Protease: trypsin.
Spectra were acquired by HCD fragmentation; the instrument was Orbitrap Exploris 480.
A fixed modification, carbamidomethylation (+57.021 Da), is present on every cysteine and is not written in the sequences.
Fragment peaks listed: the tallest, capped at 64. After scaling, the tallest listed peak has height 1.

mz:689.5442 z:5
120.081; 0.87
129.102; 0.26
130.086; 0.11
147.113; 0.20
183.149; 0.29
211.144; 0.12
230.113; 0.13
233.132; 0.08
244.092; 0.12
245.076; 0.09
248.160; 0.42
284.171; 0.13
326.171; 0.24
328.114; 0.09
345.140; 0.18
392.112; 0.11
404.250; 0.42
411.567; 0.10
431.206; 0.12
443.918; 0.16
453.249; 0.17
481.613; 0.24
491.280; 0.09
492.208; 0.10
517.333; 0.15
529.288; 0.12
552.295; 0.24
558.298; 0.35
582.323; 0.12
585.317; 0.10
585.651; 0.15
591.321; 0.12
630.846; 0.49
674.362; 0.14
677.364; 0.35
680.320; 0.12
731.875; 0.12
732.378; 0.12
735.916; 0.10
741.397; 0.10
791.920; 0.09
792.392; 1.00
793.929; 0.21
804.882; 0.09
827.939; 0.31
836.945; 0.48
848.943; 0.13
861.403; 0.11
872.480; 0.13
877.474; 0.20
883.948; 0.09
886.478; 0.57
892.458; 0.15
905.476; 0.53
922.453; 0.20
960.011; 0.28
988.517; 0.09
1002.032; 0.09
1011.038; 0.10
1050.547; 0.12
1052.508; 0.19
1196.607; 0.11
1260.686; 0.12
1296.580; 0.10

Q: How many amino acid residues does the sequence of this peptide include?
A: The peptide has 29 residues.

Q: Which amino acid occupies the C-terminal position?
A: K, lysine.

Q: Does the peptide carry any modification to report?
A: The answer is yes: oxidation on M21.

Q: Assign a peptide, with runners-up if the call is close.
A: WAREHLEKPIPIDSVFTQDEM[+15.9949]IDCIGVTK
Confidence: confident, 99%

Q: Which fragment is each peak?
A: 120.08: immonium F | 129.10: y1-H2O | 130.09: y1-NH3 | 147.11: y1 | 183.15: internal PI-CO | 211.14: internal PI | 230.11: internal TQ | 244.09: internal QD | 245.08: internal DE | 248.16: y2 | 326.17: internal PID | 345.14: internal TQD | 392.11: internal DEM[+15.9949] | 404.25: y4 | 492.21: internal FTQD | 517.33: y5 | 529.29: b13³⁺ | 558.30: b14³⁺ | 591.32: b15³⁺ | 630.85: b10²⁺ | 677.36: y6 | 680.32: b5 | 735.92: b12²⁺ | 792.39: y7 | 827.94: b14-H2O²⁺ | 836.95: b14²⁺ | 877.47: b15-H2O²⁺ | 886.48: b15²⁺ | 905.48: y8 | 922.45: b7 | 960.01: b16²⁺ | 988.52: y9-CH4SO | 1050.55: b8 | 1052.51: y9 | 1196.61: b20²⁺ | 1260.69: b10 | 1296.58: y11

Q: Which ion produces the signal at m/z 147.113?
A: Peak m/z 147.113 -> y1: the last residue (K), charge 1+.

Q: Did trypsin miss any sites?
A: 1 found, after R3.

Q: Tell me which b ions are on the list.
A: b5, b7, b8, b10, b12, b13, b14, b15, b16 and b20.

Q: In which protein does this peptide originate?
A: 60S ribosomal protein L3 (LOC113506956, A0A7E5WYP5), residues 196 to 224.